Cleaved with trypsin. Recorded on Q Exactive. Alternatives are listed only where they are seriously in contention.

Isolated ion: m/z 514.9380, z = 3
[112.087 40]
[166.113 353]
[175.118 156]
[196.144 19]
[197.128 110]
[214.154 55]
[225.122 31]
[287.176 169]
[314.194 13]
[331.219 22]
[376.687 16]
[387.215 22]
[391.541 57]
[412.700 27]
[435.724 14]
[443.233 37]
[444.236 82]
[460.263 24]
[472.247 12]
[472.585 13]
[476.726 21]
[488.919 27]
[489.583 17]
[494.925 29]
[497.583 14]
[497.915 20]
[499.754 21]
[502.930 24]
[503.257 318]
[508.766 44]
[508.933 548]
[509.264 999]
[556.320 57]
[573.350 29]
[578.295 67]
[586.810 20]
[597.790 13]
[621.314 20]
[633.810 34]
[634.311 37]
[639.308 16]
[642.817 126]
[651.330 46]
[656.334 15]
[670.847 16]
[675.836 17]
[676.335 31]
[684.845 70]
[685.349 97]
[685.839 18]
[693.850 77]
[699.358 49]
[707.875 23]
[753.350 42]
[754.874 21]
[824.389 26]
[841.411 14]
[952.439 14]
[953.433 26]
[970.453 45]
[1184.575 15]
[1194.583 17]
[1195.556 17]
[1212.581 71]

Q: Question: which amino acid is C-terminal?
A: The residue is arginine (R).

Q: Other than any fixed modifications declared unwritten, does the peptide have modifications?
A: None to report.

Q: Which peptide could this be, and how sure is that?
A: QLERENAELERR
Match probability: 99%
Could also be: nothing close

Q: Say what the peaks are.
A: 509.26 (p-NH3+++), 508.93 (p-H2O+++), 166.11 (y2++), 287.18 (y4++), 175.12 (y1), 642.82 (y10-NH3++), 685.35 (b11++ isotope), 444.24 (y7++), 1212.58 (b10), 684.85 (b11++), 578.30 (y9-NH3++), 391.54 (y9+++), 556.32 (y4-NH3), 214.15 (a2), 699.36 (y11-NH3++), 651.33 (y10++), 970.45 (b8), 753.35 (b6-NH3), 112.09 (immonium R-NH3), 443.23 (y3-NH3), 225.12 (b2-NH3), 676.34 (b11-NH3++), 573.35 (y4), 412.70 (b7-NH3++), 953.43 (b8-NH3), 824.39 (b7-NH3), 460.26 (y3), 707.88 (y11++), 331.22 (y2), 387.22 (y6++), 476.73 (b8-H2O++), 499.75 (y8-H2O++), 586.81 (y9++), 1194.58 (b10-H2O), 675.84 (b11-H2O++), 1195.56 (b10-NH3), 376.69 (b6-H2O++), 639.31 (b5-NH3), 656.33 (b5), 841.41 (b7), 435.72 (y7-NH3++), 952.44 (b8-H2O), 472.59 (y11+++ isotope), 314.19 (y2-NH3), 597.79 (b10-H2O++), 472.25 (y11+++)